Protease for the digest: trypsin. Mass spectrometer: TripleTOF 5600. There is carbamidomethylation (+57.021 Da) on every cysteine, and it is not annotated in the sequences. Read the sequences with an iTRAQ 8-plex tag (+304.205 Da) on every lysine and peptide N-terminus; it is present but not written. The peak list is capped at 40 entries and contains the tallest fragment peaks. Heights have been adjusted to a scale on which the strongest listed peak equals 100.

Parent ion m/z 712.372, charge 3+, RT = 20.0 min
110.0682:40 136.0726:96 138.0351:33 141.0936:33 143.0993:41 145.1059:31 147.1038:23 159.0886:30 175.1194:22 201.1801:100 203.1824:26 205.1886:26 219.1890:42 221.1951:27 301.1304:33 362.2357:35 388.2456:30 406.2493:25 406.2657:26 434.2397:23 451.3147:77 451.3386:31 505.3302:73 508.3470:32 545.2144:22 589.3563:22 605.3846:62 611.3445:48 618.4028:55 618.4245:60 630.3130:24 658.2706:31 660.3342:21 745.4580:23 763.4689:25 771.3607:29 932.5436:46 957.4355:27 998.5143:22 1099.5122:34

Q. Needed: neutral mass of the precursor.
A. M = (m/z − 1.00728) × 3 = 2134.094 Da.

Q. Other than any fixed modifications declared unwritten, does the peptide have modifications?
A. No.

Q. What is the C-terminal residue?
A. Lysine, K.

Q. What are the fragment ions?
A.
* 406.2657 = b1
* 451.3147 = y1
* 505.3302 = b2
* 611.3445 = y2
* 618.4028 = b3
* 932.5436 = b6

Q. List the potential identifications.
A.
* TVLEQGLDSNYCK [99%]